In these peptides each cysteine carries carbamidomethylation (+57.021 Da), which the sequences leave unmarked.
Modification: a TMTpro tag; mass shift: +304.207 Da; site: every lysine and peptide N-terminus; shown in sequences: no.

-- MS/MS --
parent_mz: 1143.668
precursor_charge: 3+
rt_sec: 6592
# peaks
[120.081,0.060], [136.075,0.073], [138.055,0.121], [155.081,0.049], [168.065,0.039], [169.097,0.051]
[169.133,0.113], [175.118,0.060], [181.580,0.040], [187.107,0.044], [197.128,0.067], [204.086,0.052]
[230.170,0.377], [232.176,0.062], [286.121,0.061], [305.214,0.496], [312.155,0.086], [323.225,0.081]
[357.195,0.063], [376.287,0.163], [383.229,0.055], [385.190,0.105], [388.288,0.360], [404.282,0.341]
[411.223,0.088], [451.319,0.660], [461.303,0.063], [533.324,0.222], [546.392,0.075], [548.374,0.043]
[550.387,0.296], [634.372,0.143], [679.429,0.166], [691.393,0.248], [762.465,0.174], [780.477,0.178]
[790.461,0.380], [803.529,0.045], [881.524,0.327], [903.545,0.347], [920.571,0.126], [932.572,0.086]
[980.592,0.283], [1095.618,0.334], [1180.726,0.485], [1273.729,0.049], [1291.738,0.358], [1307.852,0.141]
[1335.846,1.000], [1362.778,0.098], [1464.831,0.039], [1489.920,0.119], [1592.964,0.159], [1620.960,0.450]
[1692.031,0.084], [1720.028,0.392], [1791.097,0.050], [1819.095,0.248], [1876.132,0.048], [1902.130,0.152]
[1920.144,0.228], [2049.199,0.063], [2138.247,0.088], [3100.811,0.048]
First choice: VETGVLKPGMVVTFAPVN[+0.9840]VTTEVK (confident)
PTMs: deamidation on N18
Calculated monoisotopic mass: 3427.9822 Da
Share of listed intensity explained: 79%
Species: Mus musculus
Peak annotations: immonium F at 120.081, internal PG at 155.081, internal AP at 169.097, internal PV-CO at 169.133, internal PV at 197.128, internal PGM at 286.121, tag ion at 305.214, internal PVN[+0.9840] at 312.155, a1 at 376.287, internal PGMV at 385.190, b1 at 404.282, internal PVN[+0.9840]V at 411.223, y1 at 451.319, b2 at 533.324, internal LK at 546.392, y2 at 550.387, b3 at 634.372, y3 at 679.429, b4 at 691.393, y4-H2O at 762.465, y4 at 780.477, b5 at 790.461, y5 at 881.524, b6 at 903.545, y6 at 980.592, y7 at 1095.618, y9-H2O at 1273.729, y9 at 1291.738, a7 at 1307.852, b7 at 1335.846, y10 at 1362.778, b9 at 1489.920, a10 at 1592.964, b10 at 1620.960, a11 at 1692.031, b11 at 1720.028, a12 at 1791.097, b12 at 1819.095, b13-H2O at 1902.130, b13 at 1920.144, b14-H2O at 2049.199, b15 at 2138.247

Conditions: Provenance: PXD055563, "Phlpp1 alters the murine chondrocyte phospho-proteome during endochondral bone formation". Sampled organism(s): Mus musculus. The sample: material: chondrocytes; extract: total protein (unenriched); fraction: 02. The protease used was trypsin. Tandem mass spectra were obtained on Orbitrap Fusion Lumos.